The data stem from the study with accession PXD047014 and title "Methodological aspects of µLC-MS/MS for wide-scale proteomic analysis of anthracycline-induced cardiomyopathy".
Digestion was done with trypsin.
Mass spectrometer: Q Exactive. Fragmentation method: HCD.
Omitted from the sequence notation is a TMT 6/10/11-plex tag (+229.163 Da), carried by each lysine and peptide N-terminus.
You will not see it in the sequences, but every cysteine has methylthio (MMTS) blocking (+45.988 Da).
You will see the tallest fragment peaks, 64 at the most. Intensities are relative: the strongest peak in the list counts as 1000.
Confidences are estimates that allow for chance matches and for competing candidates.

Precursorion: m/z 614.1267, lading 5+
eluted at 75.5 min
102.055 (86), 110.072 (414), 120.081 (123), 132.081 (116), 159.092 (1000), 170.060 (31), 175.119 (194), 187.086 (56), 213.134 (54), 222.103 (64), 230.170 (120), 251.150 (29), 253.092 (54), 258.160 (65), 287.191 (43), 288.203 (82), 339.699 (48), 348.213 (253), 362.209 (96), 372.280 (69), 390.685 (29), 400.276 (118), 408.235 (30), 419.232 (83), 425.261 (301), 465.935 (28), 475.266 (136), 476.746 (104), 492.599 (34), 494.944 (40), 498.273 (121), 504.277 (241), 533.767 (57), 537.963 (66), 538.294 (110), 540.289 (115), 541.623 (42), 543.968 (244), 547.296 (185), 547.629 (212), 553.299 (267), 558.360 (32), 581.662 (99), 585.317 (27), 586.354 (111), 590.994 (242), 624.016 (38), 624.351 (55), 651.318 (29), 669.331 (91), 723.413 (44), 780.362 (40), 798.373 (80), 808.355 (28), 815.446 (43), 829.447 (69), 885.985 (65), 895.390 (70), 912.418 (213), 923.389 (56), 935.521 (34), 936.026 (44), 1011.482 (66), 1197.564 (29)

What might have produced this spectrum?
GIWHNDNKSFLVWVNEEDHLR (prob. 99%)

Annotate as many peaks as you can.
102.055	E immonium
110.072	H immonium
120.081	F immonium
159.092	W immonium
175.119	y1
213.134	y3 2+
230.170	cleaved tag
251.150	int HL
253.092	int DH
287.191	b1
288.203	y2
362.209	b4 2+
372.280	a2
390.685	y6-H2O 2+
400.276	b2
408.235	y3-NH3
419.232	b5 2+
425.261	y3
475.266	b8 3+
476.746	b6 2+
504.277	b9 3+
533.767	b7 2+
540.289	y4
553.299	b10 3+
558.360	a3
586.354	b3
590.994	b11 3+
624.016	b12 3+
624.351	b12 3+ 13C
651.318	y5-H2O
669.331	y5
723.413	b4
780.362	y6-H2O
798.373	y6
829.447	b10 2+
885.985	b11 2+
895.390	y7-NH3
912.418	y7
935.521	b12 2+
936.026	b12 2+ 13C
1011.482	y8
1197.564	y9

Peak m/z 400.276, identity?
Assignment for m/z 400.276: b2, i.e. the first 2 residues (GI), charge 1+.

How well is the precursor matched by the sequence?
The computed m/z is 614.1248; the error is therefore +3.1 ppm.